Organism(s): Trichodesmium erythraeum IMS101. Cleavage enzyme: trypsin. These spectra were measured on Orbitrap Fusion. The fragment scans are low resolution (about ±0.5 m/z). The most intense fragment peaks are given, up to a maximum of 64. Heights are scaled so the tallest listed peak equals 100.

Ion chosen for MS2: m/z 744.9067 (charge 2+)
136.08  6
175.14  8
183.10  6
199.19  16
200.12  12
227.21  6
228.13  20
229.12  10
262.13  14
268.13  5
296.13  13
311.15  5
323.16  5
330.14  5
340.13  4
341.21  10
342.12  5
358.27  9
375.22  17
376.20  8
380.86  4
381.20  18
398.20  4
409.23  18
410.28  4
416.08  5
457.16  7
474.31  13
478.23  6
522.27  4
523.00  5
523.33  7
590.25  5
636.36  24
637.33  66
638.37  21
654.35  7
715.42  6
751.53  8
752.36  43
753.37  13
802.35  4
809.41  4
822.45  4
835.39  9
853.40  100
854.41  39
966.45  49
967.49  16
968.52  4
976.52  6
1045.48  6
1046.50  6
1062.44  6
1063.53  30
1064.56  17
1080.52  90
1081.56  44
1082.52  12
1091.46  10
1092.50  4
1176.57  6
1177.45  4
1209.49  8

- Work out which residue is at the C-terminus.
  Residue: arginine (R).

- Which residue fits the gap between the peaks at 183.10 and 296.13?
  The residue mass of leucine or isoleucine (L/I) is 113.08, which matches the gap of 113.03.

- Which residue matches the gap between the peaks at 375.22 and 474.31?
  A gap of 99.09 fits valine (V), residue mass 99.07.

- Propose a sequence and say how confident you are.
  [Gln->pyro-Glu]-QALINLTDYVLSR
How sure: 99%

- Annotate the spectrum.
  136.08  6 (imm(Y))
175.14  8 (y1)
183.10  6 (b2)
199.19  16 (none)
200.12  12 (none)
227.21  6 (none)
228.13  20 (none)
229.12  10 (none)
262.13  14 (y2)
268.13  5 (a3)
296.13  13 (b3)
311.15  5 (none)
323.16  5 (none)
330.14  5 (none)
340.13  4 (none)
341.21  10 (none)
342.12  5 (none)
358.27  9 (y3-NH3)
375.22  17 (y3)
376.20  8 (none)
380.86  4 (none)
381.20  18 (a4)
398.20  4 (none)
409.23  18 (b4)
410.28  4 (b4 13C)
416.08  5 (none)
457.16  7 (y4-NH3)
474.31  13 (y4)
478.23  6 (none)
522.27  4 (none)
523.00  5 (none)
523.33  7 (b5)
590.25  5 (none)
636.36  24 (b6)
637.33  66 (y5)
638.37  21 (y5 13C)
654.35  7 (none)
715.42  6 (none)
751.53  8 (none)
752.36  43 (y6)
753.37  13 (y6 13C)
802.35  4 (none)
809.41  4 (none)
822.45  4 (none)
835.39  9 (b8-NH3 or y7-H2O)
853.40  100 (y7)
854.41  39 (y7 13C)
966.45  49 (y8)
967.49  16 (y8 13C)
968.52  4 (none)
976.52  6 (none)
1045.48  6 (none)
1046.50  6 (none)
1062.44  6 (y9-H2O)
1063.53  30 (y9-NH3)
1064.56  17 (y9-NH3 13C)
1080.52  90 (y9)
1081.56  44 (y9 13C)
1082.52  12 (none)
1091.46  10 (none)
1092.50  4 (none)
1176.57  6 (y10-NH3)
1177.45  4 (y10-NH3 13C)
1209.49  8 (none)

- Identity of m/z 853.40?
  The signal at m/z 853.40 corresponds to y7, namely the last 7 residues (TDYVLSR), charge 1+.

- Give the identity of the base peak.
  The m/z 853.40 peak is y7, meaning the last 7 residues (TDYVLSR), charge 1+.